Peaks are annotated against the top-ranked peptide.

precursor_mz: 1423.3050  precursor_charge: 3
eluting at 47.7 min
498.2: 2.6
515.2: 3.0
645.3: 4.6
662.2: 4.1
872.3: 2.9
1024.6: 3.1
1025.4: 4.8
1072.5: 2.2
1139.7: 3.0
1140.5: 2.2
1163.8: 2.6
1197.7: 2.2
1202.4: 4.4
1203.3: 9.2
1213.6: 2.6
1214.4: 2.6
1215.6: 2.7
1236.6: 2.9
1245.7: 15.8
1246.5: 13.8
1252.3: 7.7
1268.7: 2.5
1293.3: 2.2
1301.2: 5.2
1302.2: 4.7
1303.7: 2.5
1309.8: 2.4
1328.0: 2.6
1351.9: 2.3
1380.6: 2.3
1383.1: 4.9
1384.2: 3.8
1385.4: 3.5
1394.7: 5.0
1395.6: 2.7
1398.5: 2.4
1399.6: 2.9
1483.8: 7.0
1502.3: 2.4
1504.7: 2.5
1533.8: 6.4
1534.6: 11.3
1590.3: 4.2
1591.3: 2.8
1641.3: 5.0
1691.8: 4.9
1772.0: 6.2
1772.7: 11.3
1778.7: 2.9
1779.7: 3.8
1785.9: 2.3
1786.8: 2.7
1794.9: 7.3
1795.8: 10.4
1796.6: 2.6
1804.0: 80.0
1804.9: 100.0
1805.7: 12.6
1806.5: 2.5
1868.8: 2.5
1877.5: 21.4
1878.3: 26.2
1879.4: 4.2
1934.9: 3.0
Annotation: y9 1025.4, y12 +C(cam)LT 1399.6, y18++ 1024.6, y22++ 1245.7, y23++ +Q 1309.8, y24++ +M(ox) 1383.1, y27++ +TLS 1533.8, y28++ +L 1590.3, y32++ 1804.0, y32+++ 1203.3, y33++ +F 1877.5, b5 515.2, b6 +F 662.2, b11 1202.4, b12 +T 1303.7, b16 1778.7, y32-NH3++ 1795.8, b5-NH3 498.2, b6-NH3 645.3, b10-NH3 1072.5, b16 M+1 1779.7
Assignment: DTANLFPQTTLTLSM(ox)QPDTEGTFDVEC(cam)LTTDHYTGGM(ox)K
Estimated confidence: 90%
Modifications: oxidation on M15, carbamidomethylation on C27 and oxidation on M37; Elemental formula: C181H279N45O68S3; Error: +0.3 ppm; Intensity explained: 39%; Bonds covered: 11 of 37; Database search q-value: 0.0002; Species: Equus caballus; Residues the ladder does not order: D1-L5, P7-T10, L13-S14, P17-E20, G21-E26, C27-T29, T30-K38

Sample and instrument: The sample is from Equus caballus. The enzyme used for digestion was trypsin. MS instrument: Orbitrap Fusion. Fragment m/z values are accurate only to about 0.5.